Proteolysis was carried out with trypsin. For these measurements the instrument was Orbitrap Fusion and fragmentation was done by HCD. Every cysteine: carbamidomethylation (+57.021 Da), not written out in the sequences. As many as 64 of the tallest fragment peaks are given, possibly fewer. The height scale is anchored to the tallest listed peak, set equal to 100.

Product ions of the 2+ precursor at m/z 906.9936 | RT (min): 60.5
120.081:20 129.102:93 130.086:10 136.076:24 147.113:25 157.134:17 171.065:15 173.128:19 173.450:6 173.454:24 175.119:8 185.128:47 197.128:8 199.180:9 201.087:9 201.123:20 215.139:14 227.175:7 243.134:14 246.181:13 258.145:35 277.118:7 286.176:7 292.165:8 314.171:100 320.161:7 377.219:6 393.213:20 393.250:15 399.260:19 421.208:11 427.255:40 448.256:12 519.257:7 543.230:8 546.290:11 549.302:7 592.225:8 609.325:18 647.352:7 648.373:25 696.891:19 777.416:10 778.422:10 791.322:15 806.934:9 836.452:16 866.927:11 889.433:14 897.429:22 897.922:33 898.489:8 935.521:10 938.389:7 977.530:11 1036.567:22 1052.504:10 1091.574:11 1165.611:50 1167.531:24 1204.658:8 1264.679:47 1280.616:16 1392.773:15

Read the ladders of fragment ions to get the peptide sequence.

The precursor appears at m/z 906.9936 with charge 2+; its neutral mass is 1811.973 Da.

The y series is read from the C-terminus and starts from water plus a proton (19.018):
y1 147.113: +128.095 = K
y2 246.181: +99.068 = V
y3 393.250: +147.069 = F
y5 609.325: +216.075 = maybe D + T, or E + S; order not shown
y7 836.452: +227.127 = maybe A + R, or L/I + N, or Q + V; order not shown
y8 935.521: +99.069 = V
y9 1036.567: +101.046 = T
y10 1165.611: +129.044 = E
y11 1264.679: +99.068 = V
y12 1392.773: +128.094 = K
MH+ minus the last y ion: 420.21 = residues left unassigned

b series, read from the N-terminus, beginning at a proton (1.007):
b2 201.123: +200.116 = maybe L/I + S, or T + V; order not shown
b3 258.145: +57.022 = G
b4 421.208: +163.063 = Y
b5 549.302: +128.094 = K
b6 648.373: +99.071 = V
b7 777.416: +129.043 = E
b9 977.530: +200.114 = maybe L/I + S, or T + V; order not shown
b10 1091.574: +114.044 = N
b11 1204.658: +113.084 = L/I

What the steps support is <200.116>GYKVETVNL<216.075>FVK; they leave the rest open. Leu and Ile weigh the same, so both are written L.

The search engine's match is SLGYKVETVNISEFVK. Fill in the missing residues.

200.116 = SL (calculated 200.116)
216.075 = SE (calculated 216.075)
The whole peptide comes to 1811.967 Da, against 1811.973 measured.

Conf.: near certain
Peaks accounted for:
mz,ion
120.081,F immonium
129.102,y1-H2O
130.086,y1-NH3
136.076,Y immonium
147.113,y1
173.128,a2
201.123,b2
246.181,y2
258.145,b3
277.118,int EF
292.165,int YK
393.213,a4
393.250,y3
421.208,b4
448.256,int GYKV
546.290,b10^2
549.302,b5
609.325,y5
648.373,b6
696.891,y12^2
777.416,b7
778.422,y13^2
806.934,y14^2
836.452,y7
935.521,y8
977.530,b9
1036.567,y9
1091.574,b10
1165.611,y10
1204.658,b11
1264.679,y11
1392.773,y12